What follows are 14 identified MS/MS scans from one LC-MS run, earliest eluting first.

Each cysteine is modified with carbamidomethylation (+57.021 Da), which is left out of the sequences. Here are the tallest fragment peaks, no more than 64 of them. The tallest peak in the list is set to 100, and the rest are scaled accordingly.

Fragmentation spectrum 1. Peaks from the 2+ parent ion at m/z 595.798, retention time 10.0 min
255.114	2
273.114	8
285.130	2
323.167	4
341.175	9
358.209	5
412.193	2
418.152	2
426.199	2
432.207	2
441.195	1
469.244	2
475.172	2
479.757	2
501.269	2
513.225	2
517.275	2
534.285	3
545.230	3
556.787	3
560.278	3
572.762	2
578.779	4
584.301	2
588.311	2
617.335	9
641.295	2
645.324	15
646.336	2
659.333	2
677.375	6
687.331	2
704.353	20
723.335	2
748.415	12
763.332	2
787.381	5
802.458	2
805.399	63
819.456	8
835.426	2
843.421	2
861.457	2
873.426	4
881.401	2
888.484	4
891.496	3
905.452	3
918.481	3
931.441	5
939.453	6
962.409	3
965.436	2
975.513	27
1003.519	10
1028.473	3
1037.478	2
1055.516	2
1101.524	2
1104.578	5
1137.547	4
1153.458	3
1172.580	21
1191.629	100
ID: TNGITGNTGVEK
Assignment confidence: probable
Source protein: Transcriptional regulatory protein RXT2 N-terminal domain-containing protein (PDIGIT_LOCUS830, A0A9W4XPG3)
Protein positions: 260-271
Order not fixed by the main ion series: T1-G3, G6-K12
Assignments: [(273.11, "b3"), (687.33, "y7-NH3"), (704.35, "y7"), (787.38, "y8-H2O"), (805.40, "y8"), (918.48, "y9")]

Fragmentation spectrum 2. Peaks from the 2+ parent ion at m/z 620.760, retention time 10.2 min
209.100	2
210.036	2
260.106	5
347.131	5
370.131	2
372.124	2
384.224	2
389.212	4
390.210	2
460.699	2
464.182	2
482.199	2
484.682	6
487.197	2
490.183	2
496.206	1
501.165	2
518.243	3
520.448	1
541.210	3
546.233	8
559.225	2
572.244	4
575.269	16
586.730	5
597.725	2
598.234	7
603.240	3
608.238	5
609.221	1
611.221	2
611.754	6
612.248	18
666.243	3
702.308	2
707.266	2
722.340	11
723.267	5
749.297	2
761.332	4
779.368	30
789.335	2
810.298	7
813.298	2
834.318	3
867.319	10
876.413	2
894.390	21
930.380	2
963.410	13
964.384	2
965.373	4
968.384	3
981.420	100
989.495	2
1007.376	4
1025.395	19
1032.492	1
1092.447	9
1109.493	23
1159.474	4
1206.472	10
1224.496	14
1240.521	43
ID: MQSDGFGENQK
Assignment confidence: confident
Source protein: Mitochondrial carnitine/acylcarnitine carrier protein (PDIGIT_LOCUS12117, A0A9W4UN18)
Protein positions: 243-253
Order not fixed by the main ion series: N9-K11
Assignments: [(260.11, "b2"), (347.13, "b3"), (389.21, "y3"), (501.17, "b5-H2O"), (546.23, "y10-H2O++"), (575.27, "y5"), (611.75, "prec-H2O++"), (612.25, "prec-NH3++"), (666.24, "b6"), (722.34, "y6"), (723.27, "b7"), (779.37, "y7"), (834.32, "b8-H2O"), (894.39, "y8"), (963.41, "y9-H2O"), (964.38, "y9-NH3"), (981.42, "y9"), (1092.45, "y10-NH3"), (1109.49, "y10"), (1240.52, "prec")]

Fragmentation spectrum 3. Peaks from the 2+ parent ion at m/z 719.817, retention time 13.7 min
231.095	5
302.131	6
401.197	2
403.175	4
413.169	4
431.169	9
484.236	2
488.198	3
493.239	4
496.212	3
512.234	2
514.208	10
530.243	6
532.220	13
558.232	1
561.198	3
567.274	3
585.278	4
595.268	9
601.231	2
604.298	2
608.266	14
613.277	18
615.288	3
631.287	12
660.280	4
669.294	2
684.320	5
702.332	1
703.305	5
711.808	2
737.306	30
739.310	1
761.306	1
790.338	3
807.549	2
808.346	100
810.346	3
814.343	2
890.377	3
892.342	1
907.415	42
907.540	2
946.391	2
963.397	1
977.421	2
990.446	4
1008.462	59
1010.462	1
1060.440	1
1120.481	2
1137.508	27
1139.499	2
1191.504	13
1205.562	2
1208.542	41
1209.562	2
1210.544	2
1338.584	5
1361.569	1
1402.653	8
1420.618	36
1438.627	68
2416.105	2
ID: TEAETVAEDNMTK
Assignment confidence: confident
Source protein: OPA3-like protein (PDIGIT_LOCUS4514, A0A9W4U8V5)
Protein positions: 87-99
Order not fixed by the main ion series: M11-K13
Assignments: [(231.10, "b2"), (302.13, "b3"), (401.20, "int AETV"), (413.17, "b4-H2O"), (431.17, "b4"), (493.24, "y4"), (496.21, "y9-NH3++"), (514.21, "b5-H2O"), (532.22, "b5"), (608.27, "y5"), (613.28, "b6-H2O"), (631.29, "b6"), (660.28, "y12-H2O++"), (669.29, "y12++"), (684.32, "b7-H2O"), (702.33, "b7"), (737.31, "y6"), (790.34, "y7-H2O"), (808.35, "y7"), (890.38, "y8-NH3"), (907.42, "y8"), (946.39, "b9"), (990.45, "y9-H2O"), (1008.46, "y9"), (1060.44, "b10"), (1120.48, "y10-NH3"), (1137.51, "y10"), (1191.50, "y11-NH3"), (1208.54, "y11"), (1438.63, "prec")]

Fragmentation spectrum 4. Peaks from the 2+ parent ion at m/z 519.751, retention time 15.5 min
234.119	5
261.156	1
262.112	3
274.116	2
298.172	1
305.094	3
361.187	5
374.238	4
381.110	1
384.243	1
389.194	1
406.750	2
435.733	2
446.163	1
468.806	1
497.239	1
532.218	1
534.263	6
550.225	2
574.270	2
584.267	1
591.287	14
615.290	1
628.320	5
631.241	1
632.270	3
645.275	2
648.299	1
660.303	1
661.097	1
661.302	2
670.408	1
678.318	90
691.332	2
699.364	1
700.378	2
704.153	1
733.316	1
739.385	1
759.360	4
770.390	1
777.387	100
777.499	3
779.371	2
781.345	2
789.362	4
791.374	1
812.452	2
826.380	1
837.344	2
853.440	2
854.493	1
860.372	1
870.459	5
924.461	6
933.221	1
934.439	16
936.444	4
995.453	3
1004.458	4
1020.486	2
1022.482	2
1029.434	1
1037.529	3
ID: NFVSGCLNK
Assignment confidence: confident
Source protein: mitogen-activated protein kinase kinase (PDIGIT_LOCUS9577, A0A9W4UI90)
Protein positions: 537-545
Order not fixed by the main ion series: N8-K9
Assignments: [(234.12, "a2"), (261.16, "y2"), (262.11, "b2"), (361.19, "b3"), (374.24, "y3"), (389.19, "y7++"), (534.26, "y4"), (574.27, "y5-NH3"), (591.29, "y5"), (660.30, "y6-H2O"), (661.30, "y6-NH3"), (678.32, "y6"), (777.39, "y7"), (924.46, "y8")]

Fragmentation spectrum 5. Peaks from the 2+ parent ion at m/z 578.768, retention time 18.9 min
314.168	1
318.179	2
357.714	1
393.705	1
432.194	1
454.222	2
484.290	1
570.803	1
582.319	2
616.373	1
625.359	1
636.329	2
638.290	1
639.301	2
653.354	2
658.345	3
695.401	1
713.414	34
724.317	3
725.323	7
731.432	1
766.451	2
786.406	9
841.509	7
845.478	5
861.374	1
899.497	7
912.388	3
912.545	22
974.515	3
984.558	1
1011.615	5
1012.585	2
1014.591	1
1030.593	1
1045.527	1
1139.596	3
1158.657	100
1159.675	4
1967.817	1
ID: (-17.03)-QAIHSFEDAR
Assignment confidence: probable
Source protein: Serine/threonine-protein phosphatase (PDIGIT_LOCUS2691, A0A9W4U607)
Protein positions: 494-503
Order not fixed by the main ion series: A2-I3, S5-R10
Assignments: [(724.32, "y6"), (861.37, "y7"), (1045.53, "y9")]

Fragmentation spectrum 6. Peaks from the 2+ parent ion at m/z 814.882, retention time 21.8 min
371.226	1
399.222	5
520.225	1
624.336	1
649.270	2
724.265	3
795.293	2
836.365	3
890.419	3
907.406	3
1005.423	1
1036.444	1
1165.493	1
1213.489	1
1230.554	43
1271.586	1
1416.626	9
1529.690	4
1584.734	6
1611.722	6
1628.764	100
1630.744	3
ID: VLGEPQDQLEDETR
Assignment confidence: probable
Source protein: Importin N-terminal domain-containing protein (PDIGIT_LOCUS5063, A0A9W4XKM9)
Protein positions: 1056-1069
Order not fixed by the main ion series: G3-E4, P5-Q6, Q8-L9, E10-R14
Assignments: [(371.23, "a4"), (399.22, "b4"), (624.34, "b6"), (649.27, "y5"), (890.42, "y7"), (1230.55, "y10"), (1416.63, "y12"), (1529.69, "y13"), (1628.76, "prec")]

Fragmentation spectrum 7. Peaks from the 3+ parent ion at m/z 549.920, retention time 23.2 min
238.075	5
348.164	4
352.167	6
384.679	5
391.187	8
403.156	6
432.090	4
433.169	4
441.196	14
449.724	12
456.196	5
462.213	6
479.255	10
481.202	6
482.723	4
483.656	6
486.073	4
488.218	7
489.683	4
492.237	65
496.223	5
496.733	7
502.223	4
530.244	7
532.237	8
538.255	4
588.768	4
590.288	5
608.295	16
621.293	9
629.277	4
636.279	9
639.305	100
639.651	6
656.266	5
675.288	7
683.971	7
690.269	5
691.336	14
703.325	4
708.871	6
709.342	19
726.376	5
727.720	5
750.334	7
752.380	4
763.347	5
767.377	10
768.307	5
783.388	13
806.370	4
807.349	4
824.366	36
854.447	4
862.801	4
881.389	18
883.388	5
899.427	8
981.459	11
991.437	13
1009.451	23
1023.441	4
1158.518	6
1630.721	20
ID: DIHIETDGQFTESR
Assignment confidence: confident
Source protein: GPI transamidase component GPI16 (PDIGIT_LOCUS5112, A0A9W4UAH9)
Protein positions: 323-336
Order not fixed by the main ion series: D1-I4, E12-R14
Assignments: [(348.16, "b3-H2O"), (391.19, "y3"), (441.20, "b8++"), (479.26, "b4"), (492.24, "y4"), (496.22, "b9-H2O++"), (590.29, "b5-H2O"), (608.30, "b5"), (621.29, "y5-H2O"), (629.28, "b11++"), (639.31, "y5"), (691.34, "b6-H2O"), (709.34, "b6"), (750.33, "y6-NH3"), (806.37, "b7-H2O"), (807.35, "y7-NH3"), (824.37, "b7"), (881.39, "b8"), (991.44, "b9-H2O"), (1009.45, "b9"), (1023.44, "y9-NH3")]

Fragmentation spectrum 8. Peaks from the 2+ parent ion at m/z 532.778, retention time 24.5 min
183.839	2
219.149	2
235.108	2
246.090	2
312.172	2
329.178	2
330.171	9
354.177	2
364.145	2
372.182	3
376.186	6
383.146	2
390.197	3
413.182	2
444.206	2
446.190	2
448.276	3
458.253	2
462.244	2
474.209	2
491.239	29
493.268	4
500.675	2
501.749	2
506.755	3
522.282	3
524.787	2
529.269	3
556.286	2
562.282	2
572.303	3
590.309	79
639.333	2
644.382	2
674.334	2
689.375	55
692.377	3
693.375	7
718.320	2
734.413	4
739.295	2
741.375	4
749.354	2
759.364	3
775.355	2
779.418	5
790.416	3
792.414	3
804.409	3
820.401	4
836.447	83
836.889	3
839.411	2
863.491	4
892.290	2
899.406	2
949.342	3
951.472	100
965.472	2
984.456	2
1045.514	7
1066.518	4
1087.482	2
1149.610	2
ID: IDFVVTQDK
Assignment confidence: confident
Source protein: Glycosyltransferase family 34 protein (PDIGIT_LOCUS1039, A0A9W4U5G3)
Protein positions: 208-216
Order not fixed by the main ion series: Q7-K9
Assignments: [(329.18, "int VTQ"), (372.18, "y3-H2O"), (376.19, "b3"), (390.20, "y3"), (444.21, "int VTQD"), (474.21, "y4-NH3"), (491.24, "y4"), (572.30, "y5-H2O"), (590.31, "y5"), (689.38, "y6"), (836.45, "y7"), (951.47, "y8")]

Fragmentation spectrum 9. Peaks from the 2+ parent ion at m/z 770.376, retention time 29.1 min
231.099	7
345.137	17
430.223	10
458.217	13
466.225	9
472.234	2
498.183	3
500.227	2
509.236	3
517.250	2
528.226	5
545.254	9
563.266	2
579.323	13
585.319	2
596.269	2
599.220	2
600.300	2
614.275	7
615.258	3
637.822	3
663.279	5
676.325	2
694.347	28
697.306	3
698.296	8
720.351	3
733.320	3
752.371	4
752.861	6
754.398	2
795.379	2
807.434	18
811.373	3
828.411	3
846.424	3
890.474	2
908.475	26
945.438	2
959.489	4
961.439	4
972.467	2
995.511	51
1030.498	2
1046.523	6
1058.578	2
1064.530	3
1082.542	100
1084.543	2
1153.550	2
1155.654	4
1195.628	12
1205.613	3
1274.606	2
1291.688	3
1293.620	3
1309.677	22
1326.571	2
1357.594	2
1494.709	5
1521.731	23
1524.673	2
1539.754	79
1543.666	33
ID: TENLSSTLDLYQR
Assignment confidence: confident
Source protein: Nucleoporin NUP49/NSP49 (PDIGIT_LOCUS15287, A0A9W4UUH6)
Protein positions: 345-357
Order not fixed by the main ion series: T1-E2, L10-R13
Assignments: [(231.10, "b2"), (345.14, "b3"), (458.22, "b4"), (528.23, "b5-NH3"), (545.25, "b5"), (579.32, "y4"), (614.28, "b6-H2O"), (615.26, "b6-NH3"), (694.35, "y5"), (807.43, "y6"), (828.41, "b8-H2O"), (846.42, "b8"), (890.47, "y7-H2O"), (908.48, "y7"), (961.44, "b9"), (995.51, "y8"), (1064.53, "y9-H2O"), (1082.54, "y9"), (1195.63, "y10"), (1309.68, "y11"), (1539.75, "prec")]

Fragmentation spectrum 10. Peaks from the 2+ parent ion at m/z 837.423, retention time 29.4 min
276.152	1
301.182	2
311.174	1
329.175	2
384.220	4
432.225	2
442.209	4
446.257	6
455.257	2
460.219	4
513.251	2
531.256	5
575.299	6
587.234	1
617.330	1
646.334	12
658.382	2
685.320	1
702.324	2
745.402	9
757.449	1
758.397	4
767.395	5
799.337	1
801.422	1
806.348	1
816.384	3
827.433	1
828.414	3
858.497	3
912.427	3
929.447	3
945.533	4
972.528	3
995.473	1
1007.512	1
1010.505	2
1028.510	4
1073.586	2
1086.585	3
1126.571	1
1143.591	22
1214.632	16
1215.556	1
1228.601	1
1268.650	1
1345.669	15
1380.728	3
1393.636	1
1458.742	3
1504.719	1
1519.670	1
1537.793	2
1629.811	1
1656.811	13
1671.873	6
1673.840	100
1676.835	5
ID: GTGLMAGNNIVAEGIEK
Assignment confidence: confident
Source protein: Fatty acid synthase subunit alpha (PDIGIT_LOCUS13350, A0A9W4UQV6)
Protein positions: 849-865
Order not fixed by the main ion series: G1-T2, G14-I15, E16-K17
Assignments: [(276.15, "y2"), (301.18, "a4"), (311.17, "b4-H2O"), (329.18, "b4"), (432.23, "a5"), (442.21, "b5-H2O"), (446.26, "y4"), (460.22, "b5"), (513.25, "b6-H2O"), (531.26, "b6"), (575.30, "y5"), (646.33, "y6"), (702.32, "b8"), (745.40, "y7"), (758.40, "y15++"), (799.34, "b9-NH3"), (828.41, "prec-H2O++"), (858.50, "y8"), (912.43, "b10-NH3"), (929.45, "b10"), (972.53, "y9"), (1010.51, "b11-H2O"), (1028.51, "b11"), (1086.59, "y10"), (1126.57, "y11-NH3"), (1143.59, "y11"), (1214.63, "y12"), (1228.60, "b13"), (1345.67, "y13"), (1458.74, "y14"), (1673.84, "prec")]

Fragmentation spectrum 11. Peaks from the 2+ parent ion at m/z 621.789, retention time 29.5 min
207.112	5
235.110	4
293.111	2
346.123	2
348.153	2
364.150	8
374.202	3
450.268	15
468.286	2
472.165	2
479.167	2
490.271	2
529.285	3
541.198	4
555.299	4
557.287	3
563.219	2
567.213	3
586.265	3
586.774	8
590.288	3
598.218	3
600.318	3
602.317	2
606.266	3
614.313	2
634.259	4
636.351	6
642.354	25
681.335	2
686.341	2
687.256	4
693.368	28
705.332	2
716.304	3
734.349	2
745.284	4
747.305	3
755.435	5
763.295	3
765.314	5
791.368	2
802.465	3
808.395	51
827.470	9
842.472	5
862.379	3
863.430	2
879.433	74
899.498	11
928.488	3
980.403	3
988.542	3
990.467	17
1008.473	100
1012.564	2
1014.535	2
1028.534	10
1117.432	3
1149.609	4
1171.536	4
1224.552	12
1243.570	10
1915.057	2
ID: AYEADGWGFVK
Assignment confidence: confident
Source protein: Ubiquitin-like modifier-activating enzyme ATG7 (PDIGIT_LOCUS8505, A0A9W4UGR8)
Protein positions: 668-678
Order not fixed by the main ion series: G8-K11
Assignments: [(207.11, "a2"), (235.11, "b2"), (293.11, "int YE"), (364.15, "b3"), (450.27, "y4"), (586.27, "y10++"), (636.35, "y5"), (693.37, "y6"), (791.37, "y7-NH3"), (808.40, "y7"), (879.43, "y8"), (990.47, "y9-H2O"), (1008.47, "y9"), (1171.54, "y10")]

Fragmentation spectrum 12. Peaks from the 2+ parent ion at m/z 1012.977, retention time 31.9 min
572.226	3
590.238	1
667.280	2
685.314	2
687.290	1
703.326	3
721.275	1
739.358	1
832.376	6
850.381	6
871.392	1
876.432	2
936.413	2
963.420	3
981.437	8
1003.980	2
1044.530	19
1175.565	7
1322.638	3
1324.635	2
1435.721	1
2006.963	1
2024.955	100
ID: SDGQTTLFMPASSNDGLGVK
Assignment confidence: probable
Source protein: NAD(P)-binding protein (PDIGIT_LOCUS3759, A0A9W4U997)
Protein positions: 62-81
Order not fixed by the main ion series: S1-T6, P10-A11, S12-K20
Assignments: [(572.23, "b6-H2O"), (590.24, "b6"), (685.31, "b7-H2O"), (703.33, "b7"), (832.38, "b8-H2O"), (850.38, "b8"), (876.43, "y9"), (963.42, "b9-H2O"), (981.44, "b9"), (1003.98, "prec-H2O++"), (1044.53, "y11"), (1175.57, "y12"), (1322.64, "y13"), (1435.72, "y14"), (2024.96, "prec")]

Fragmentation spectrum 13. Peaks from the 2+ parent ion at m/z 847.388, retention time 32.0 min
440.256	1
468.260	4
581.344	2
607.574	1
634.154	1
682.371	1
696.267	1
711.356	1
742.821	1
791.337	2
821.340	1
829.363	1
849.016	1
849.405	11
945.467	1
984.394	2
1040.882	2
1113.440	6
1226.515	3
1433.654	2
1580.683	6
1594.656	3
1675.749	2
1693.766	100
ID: LPWAIEYADSDNGSR
Assignment confidence: probable
Source protein: Uncharacterized protein (PDIGIT_LOCUS1403, A0A9W4U1Q7)
Protein positions: 20-34
Order not fixed by the main ion series: P2-A4, A8-R15
Assignments: [(468.26, "b4"), (581.34, "b5"), (821.34, "y8"), (984.39, "y9"), (1113.44, "y10"), (1226.52, "y11"), (1580.68, "y14"), (1693.77, "prec")]

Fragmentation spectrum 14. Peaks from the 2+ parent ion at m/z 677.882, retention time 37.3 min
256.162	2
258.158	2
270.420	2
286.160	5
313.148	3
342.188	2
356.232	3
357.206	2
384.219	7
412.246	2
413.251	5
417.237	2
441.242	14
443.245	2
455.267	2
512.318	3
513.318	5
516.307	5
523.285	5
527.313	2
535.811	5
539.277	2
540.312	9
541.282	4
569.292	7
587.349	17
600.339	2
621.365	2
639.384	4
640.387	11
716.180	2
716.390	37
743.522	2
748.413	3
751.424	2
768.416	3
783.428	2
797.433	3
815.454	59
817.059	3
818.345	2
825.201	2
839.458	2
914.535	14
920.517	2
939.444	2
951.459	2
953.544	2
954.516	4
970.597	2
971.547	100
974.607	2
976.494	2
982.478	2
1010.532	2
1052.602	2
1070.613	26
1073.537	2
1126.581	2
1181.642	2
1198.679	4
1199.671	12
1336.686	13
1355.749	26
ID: GVGAVGVVEAVLER
Assignment confidence: confident
Source protein: Exosome complex component N-terminal domain-containing protein (PDIGIT_LOCUS6023, A0A9W4XIA7)
Protein positions: 327-340
Order not fixed by the main ion series: G1-V2, G3-A4, L12-R14
Assignments: [(256.16, "int VGV"), (384.22, "b5"), (413.25, "a6"), (417.24, "y3"), (441.24, "b6"), (512.32, "a7"), (516.31, "y4"), (535.81, "y10++"), (540.31, "b7"), (587.35, "y5"), (621.37, "b8-H2O"), (639.38, "b8"), (716.39, "y6"), (768.42, "b9"), (797.43, "y7-H2O"), (815.45, "y7"), (839.46, "b10"), (914.54, "y8"), (920.52, "b11-H2O"), (953.54, "y9-H2O"), (954.52, "y9-NH3"), (971.55, "y9"), (1052.60, "y10-H2O"), (1070.61, "y10"), (1181.64, "y12-NH3"), (1198.68, "y12")]

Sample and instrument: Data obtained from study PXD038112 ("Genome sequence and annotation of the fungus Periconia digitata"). The material is from Periconia digitata. Mycelium ground in liquid nitrogen, sequential Tris/NaCl/urea/guanidine extraction, reduction, alkylation, trypsin digestion, C18 cleanup; nanoUHPLC timsTOF Pro PASEF DDA, Aurora C18 column, 57 min gradient. Cleavage enzyme: trypsin. The peptides were measured on timsTOF Pro.